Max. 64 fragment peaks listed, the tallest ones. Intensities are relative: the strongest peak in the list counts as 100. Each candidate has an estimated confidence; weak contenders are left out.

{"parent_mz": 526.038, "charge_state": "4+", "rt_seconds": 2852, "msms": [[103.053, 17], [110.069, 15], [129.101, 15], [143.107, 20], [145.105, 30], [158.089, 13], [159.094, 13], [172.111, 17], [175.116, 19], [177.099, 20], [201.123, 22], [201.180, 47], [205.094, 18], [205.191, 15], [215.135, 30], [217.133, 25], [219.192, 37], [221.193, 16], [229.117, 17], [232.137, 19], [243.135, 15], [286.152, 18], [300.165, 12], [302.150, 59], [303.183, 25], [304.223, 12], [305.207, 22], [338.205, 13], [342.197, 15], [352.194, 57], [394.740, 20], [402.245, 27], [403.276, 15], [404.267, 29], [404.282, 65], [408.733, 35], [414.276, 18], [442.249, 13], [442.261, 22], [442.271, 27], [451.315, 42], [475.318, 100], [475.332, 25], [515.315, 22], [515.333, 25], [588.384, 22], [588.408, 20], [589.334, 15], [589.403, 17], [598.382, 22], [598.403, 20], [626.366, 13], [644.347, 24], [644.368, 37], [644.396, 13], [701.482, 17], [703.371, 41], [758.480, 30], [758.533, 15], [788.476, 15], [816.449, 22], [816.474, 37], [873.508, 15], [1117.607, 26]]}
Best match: (itraq8)-HFNIPFGLGAVELVAGR (99%)
PTMs: an iTRAQ 8-plex tag on the N-terminus | Molecular formula: C91[13C]7H153N26[15N]O24 | Theoretical neutral mass: 2100.1787 Da | Matched intensity: 33% | Bonds covered: 11 of 16 | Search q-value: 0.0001
Assignments:
imm H 110.069
y1-NH3 158.089
y1 175.116
y2 232.137
y3-NH3 286.152
PFG internal 302.150
y3 303.183
b3²⁺ 352.194
y4 402.245
b4²⁺ 408.733
a1 414.276
b1 442.271
y5 515.333
b2 589.334
y6-H2O 626.366
y6 644.368
b3 703.371
b4 816.474
b7 1117.607

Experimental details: The sample was prepared from Arachis hypogaea. Digestion protease: trypsin. Acquisition was done on TripleTOF 5600.